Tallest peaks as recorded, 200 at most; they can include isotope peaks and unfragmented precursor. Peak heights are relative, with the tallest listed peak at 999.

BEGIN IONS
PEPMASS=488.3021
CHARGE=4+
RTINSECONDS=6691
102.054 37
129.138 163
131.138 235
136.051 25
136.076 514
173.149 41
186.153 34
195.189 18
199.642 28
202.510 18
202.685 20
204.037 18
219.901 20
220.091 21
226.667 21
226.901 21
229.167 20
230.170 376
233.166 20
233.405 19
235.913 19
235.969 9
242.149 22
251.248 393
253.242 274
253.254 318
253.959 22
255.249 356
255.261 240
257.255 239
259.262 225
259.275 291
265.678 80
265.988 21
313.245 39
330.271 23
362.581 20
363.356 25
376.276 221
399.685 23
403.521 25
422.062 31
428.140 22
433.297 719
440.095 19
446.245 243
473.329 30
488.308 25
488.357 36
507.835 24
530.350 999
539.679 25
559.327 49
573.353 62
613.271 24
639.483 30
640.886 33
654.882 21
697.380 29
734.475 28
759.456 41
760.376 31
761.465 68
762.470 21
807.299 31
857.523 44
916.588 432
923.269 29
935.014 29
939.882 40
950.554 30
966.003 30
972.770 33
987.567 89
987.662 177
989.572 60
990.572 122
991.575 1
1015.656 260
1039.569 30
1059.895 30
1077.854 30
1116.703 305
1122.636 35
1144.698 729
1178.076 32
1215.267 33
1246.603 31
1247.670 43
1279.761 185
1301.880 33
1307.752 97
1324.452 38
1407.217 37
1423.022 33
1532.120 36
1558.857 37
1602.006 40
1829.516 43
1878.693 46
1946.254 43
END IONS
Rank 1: [+229.1629]-TDIK[+229.1629]VEYLPGK[+229.1629]
Est. probability: 0.99
Mods: a TMT 6/10/11-plex tag on the N-terminus, a TMT 6/10/11-plex tag on K4 and a TMT 6/10/11-plex tag on K11; Molecular formula: C82[13C]12H155N16[15N]3O24; Calculated monoisotopic mass: 1949.1806 Da; Precursor error: -0.7 ppm; Explained intensity: 56%; Residues the ladder does not order: T1-D2
Assigned peaks:
530.350  y3
1144.698  b6
433.297  y2
136.076  imm(Y)
916.588  b4
230.170  whole tag
1116.703  a6
1015.656  b5
446.245  b2
131.138  reporter
376.276  y1
1279.761  a7
987.662  a5
129.138  reporter
1307.752  b7
265.678  y3++
559.327  b3
759.456  b9++
102.054  imm(E)

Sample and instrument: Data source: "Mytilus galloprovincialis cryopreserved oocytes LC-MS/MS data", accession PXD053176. Species: Mytilus galloprovincialis. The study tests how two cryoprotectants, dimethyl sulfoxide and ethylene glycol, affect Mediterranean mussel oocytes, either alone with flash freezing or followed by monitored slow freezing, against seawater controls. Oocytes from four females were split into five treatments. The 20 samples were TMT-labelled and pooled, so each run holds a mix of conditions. Sample details: material: oocytes; multiplexed conditions: seawater control, DMSO 1.5 M, ethylene glycol 1.5 M, each cryoprotectant with flash freezing or monitored slow freezing; fraction: 6. The peptides result from digestion with trypsin. Acquisition was done on LTQ Orbitrap Elite.